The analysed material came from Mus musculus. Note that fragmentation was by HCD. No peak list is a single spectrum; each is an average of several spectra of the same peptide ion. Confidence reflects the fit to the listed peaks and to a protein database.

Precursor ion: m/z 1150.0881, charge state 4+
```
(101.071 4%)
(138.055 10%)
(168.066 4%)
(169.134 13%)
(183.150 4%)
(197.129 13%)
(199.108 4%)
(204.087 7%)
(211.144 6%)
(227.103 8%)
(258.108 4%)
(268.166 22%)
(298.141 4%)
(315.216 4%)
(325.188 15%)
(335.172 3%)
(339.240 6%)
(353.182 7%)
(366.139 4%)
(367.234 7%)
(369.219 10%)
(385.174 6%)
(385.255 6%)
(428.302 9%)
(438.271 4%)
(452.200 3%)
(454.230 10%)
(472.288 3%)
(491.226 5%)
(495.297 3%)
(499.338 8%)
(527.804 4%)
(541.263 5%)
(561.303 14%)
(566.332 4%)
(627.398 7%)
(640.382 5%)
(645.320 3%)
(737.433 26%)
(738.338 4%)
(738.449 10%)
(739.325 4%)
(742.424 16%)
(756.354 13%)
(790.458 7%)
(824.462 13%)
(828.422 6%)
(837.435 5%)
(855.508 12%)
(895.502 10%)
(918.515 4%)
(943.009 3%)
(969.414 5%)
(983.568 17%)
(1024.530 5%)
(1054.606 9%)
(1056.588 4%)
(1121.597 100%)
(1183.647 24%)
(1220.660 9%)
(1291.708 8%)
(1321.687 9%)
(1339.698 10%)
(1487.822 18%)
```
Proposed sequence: (+144.10)-GLLAQDLQAESS(+79.97)PPASPLLNGAPVQESSQPVAVPEASPPASPLR (prob. 50%) or (+144.10)-GLLAQDLQAESSPPAS(+79.97)PLLNGAPVQESSQPVAVPEASPPASPLR (prob. 25%) or (+144.10)-GLLAQDLQAES(+79.97)SPPASPLLNGAPVQESSQPVAVPEASPPASPLR (prob. 10%) or anything else (prob. 15%)
The site of the modification is ambiguous.
Interpreted peaks (best match): 1121.60 is y11, 737.43 is y7, 1183.65 is b10, 268.17 is APV internal, 1487.82 is y15, 983.57 is b8, 742.42 is b6, 325.19 is PVQ internal, 561.30 is y11 2+, 169.13 is PV-CO internal, 824.46 is y8, 197.13 is PV internal, 855.51 is b7, 895.50 is y9, 738.45 is y7 13C, 1339.70 is b12-H3PO4, 369.22 is y7 2+, 454.23 is PVQE internal, 1054.61 is b9, 1220.66 is y12, 428.30 is b3, 1291.71 is y13, 499.34 is b4, 227.10 is PE internal, 627.40 is b5, 367.23 is PVAV internal, 353.18 is PPAS internal, 211.14 is PL internal, 385.26 is y3, 385.17 is PEAS internal, 541.26 is PVQES internal, 640.38 is y6, 183.15 is PL-CO internal, 298.14 is PEA internal, 566.33 is PLLNGA internal, 315.22 is b2, 438.27 is PLLN internal, 101.07 is Imm-Q, 258.11 is QE internal, 199.11 is PE-CO internal, 472.29 is y4, 495.30 is PLLNG internal